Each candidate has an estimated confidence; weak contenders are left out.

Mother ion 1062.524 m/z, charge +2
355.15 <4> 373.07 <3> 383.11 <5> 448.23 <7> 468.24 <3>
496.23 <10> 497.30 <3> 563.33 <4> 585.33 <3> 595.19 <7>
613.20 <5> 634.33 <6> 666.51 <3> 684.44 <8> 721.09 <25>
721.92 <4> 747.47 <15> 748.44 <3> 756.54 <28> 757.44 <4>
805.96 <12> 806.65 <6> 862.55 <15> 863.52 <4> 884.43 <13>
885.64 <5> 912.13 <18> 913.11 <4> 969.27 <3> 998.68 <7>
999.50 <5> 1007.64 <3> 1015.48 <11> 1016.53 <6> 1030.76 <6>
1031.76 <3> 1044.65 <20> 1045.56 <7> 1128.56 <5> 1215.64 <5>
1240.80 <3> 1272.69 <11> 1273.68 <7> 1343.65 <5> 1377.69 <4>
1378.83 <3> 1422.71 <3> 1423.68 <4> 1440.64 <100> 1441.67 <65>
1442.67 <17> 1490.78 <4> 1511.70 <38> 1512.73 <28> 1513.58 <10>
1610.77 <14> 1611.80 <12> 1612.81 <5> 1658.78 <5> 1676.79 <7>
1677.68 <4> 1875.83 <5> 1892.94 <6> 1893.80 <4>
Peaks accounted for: 448.23 [y4], 563.33 [y5], 634.33 [y6], 747.47 [y7], 884.43 [y8], 1015.48 [y9], 1128.56 [y10], 1215.64 [y11], 1272.69 [y12], 1343.65 [y13], 1440.64 [y14], 721.09 [y14²⁺], 1511.70 [y15], 756.54 [y15²⁺], 1610.77 [y16], 805.96 [y16²⁺], 862.55 [y17²⁺], 912.13 [y18²⁺], 613.20 [b6], 684.44 [b7], 1377.69 [b14], 1490.78 [b15], 1676.79 [b17], 1892.94 [b19], 1422.71 [y14-H2O], 1423.68 [y14-NH3], 383.11 [b4-H2O], 496.23 [b5-H2O], 595.19 [b6-H2O], 1658.78 [b17-H2O], 1875.83 [b19-NH3], 585.33 [a6], 497.30 [b5-H2O M+1], 748.44 [y7 M+1], 1016.53 [y9 M+1], 1273.68 [y12 M+1], 1378.83 [b14 M+1], 1441.67 [y14 M+1], 1512.73 [y15 M+1], 1611.80 [y16 M+1], 1677.68 [b17 M+1], 1893.80 [b19 M+1]
Candidates, best first: {"EGDVIVAPAGSIMHLAN(deam)TDGR": "very strong, 99%"}
Modified residues: deamidation on N17
Molecular formula: C89H146N26O32S
Monoisotopic mass: 2123.0317 Da
Bonds covered: 16 of 20
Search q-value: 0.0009
Measured neutral mass: 2123.033 Da
Order not shown by the fragments: E1-D3, T18-D19, G20-R21

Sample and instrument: Proteolytic enzyme: trypsin. Recorded with CID fragmentation (instrument: LTQ Orbitrap Velos). Fragment tolerance: 0.5 m/z.